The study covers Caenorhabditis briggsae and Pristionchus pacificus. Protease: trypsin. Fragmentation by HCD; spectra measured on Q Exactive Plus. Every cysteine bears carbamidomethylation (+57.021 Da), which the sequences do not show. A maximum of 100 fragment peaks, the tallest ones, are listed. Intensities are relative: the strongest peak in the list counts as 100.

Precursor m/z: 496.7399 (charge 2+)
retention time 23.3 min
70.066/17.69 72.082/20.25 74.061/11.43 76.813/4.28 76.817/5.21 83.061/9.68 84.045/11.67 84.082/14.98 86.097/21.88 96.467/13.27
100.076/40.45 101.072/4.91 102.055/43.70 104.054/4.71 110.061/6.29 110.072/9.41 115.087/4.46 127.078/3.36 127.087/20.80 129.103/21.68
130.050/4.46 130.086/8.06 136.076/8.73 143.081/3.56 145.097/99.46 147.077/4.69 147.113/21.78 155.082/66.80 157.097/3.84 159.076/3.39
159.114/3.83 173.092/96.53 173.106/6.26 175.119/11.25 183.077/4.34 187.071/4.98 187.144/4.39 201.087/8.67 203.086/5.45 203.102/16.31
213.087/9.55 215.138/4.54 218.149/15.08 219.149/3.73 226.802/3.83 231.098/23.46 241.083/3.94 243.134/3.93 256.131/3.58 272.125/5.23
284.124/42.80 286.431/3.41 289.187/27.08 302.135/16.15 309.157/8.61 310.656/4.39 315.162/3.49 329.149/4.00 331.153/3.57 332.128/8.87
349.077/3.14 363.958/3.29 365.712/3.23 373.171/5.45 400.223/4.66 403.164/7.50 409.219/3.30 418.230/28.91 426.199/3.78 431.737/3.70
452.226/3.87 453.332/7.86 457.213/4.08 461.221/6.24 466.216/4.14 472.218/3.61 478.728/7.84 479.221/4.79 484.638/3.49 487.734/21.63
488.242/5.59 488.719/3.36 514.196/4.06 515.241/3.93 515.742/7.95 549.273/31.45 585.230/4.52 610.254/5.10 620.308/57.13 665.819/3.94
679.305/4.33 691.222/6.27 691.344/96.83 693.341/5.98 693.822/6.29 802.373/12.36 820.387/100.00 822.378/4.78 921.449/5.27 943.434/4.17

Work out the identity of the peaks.
147.113 -> y1+ +K, 218.149 -> y2+ +A, 289.187 -> y3+ +A, 418.230 -> y4+ +E, 549.273 -> y5+ +M, 620.308 -> y6+ +A, 310.656 -> y6++, 691.344 -> y7+ +A, 820.387 -> y8+ +E, 461.221 -> y9++ +T, 173.092 -> b2+ +AT, 302.135 -> b3+ +E, 373.171 -> b4+ +A, 129.103 -> y1-H2O+, 130.086 -> y1-NH3+, 400.223 -> y4-H2O+, 802.373 -> y8-H2O+, 155.082 -> b2-H2O+, 284.124 -> b3-H2O+, 426.199 -> b5-H2O+, 145.097 -> a2+, 487.734 -> prec-H2O++, 115.087 -> AA-CO internal, 143.081 -> AA internal, 183.077 -> EA-H2O internal, 201.087 -> EA internal, 203.086 -> AM internal, 203.102 -> TE-CO internal, 213.087 -> TE-H2O internal, 231.098 -> TE internal, 272.125 -> EAA internal, 332.128 -> AME internal, 403.164 -> EAAM internal, 74.061 -> immonium T, 84.045 -> immonium E-H2O, 84.082 -> immonium K-NH3, 102.055 -> immonium E, 104.054 -> immonium M

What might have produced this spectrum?
ATEAAMEAAK
Probability correct: 99%

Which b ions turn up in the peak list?
b2, b3 and b4.

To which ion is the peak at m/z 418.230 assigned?
m/z 418.230 is assigned as y4+, that is, the last 4 residues (EAAK), charge 1+.

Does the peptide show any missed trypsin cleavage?
It has none.

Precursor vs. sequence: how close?
We calculate m/z 496.7395, so the error is +0.8 ppm.